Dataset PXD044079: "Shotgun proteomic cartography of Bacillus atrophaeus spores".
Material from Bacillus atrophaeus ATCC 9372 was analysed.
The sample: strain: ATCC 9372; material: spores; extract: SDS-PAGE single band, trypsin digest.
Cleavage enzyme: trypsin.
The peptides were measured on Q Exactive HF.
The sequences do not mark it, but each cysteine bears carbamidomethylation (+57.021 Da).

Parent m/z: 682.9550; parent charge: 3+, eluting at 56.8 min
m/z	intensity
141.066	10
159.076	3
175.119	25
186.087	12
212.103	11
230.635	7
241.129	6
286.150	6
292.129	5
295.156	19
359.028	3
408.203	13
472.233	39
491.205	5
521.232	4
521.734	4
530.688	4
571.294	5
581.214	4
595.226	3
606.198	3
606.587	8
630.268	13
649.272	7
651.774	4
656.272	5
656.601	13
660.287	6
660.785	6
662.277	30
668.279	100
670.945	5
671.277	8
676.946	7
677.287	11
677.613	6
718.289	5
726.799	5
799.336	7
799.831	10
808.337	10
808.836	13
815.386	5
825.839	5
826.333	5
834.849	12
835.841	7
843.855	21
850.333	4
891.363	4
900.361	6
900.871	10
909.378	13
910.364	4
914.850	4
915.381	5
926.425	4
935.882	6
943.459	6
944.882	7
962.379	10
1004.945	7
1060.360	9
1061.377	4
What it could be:
1) GTAMAYDQIDGAPEERER with a calcium ion in place of two protons (+37.947 Da); the site is not settled, 0.90
Observed mass: 2045.843 Da
Fragment ions: 175.119 is y(1), 230.635 is y(3)^2, 295.156 is y(4)^2, 408.203 is y(6)^2, 943.459 is y(8), 472.233 is y(8)^2, 726.799 is y(12)^2, 808.337 is y(13)^2, 843.855 is y(14)^2, 909.378 is y(15)^2, 606.587 is y(15)^3, 630.268 is y(16)^3, 159.076 is b(2), 286.150 is y(2)-H2O, 571.294 is y(4)-H2O, 926.425 is y(8)-NH3, 521.232 is y(9)-NH3^2, 718.289 is y(12)-NH3^2, 799.336 is y(13)-H2O^2, 834.849 is y(14)-H2O^2, 900.361 is y(15)-H2O^2, 935.882 is y(16)-H2O^2, 141.066 is b(2)-H2O, 212.103 is b(3)-H2O, 676.946 is precursor-H2O^3, 521.734 is y(9)-NH3^2+i, 799.831 is y(13)-H2O^2+i, 808.836 is y(13)^2+i